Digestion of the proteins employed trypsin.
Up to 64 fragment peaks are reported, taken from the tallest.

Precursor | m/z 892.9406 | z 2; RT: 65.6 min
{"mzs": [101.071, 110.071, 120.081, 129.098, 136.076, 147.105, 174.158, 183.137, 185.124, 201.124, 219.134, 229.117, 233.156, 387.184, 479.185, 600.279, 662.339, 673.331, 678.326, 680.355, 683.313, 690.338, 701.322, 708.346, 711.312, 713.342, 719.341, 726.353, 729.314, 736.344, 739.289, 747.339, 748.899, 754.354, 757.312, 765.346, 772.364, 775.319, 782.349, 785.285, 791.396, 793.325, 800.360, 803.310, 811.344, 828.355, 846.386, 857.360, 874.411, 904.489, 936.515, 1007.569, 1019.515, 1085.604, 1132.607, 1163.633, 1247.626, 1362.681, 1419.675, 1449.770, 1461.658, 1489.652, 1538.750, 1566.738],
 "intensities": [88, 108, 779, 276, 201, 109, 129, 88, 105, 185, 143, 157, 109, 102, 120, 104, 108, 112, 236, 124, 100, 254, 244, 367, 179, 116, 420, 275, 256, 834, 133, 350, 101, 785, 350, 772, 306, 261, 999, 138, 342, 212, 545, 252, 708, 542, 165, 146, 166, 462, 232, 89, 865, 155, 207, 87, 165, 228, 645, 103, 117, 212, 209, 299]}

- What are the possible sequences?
  RTEYQLLDIDDGFLS (0.99)

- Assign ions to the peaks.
  219.134: y2, 678.326: b5, 904.489: b7, 1019.515: b8, 1132.607: b9, 1247.626: b10, 1419.675: b12, 1566.738: b13, 201.124: y2-H2O, 1538.750: a13, 101.071: imm(Q), 120.081: imm(F), 136.076: imm(Y)

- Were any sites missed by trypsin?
  Count: 1. Location: after R1.

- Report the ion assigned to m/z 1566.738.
  For m/z 1566.738, the assignment is b13: the first 13 residues (RTEYQLLDIDDGF), charge 1+.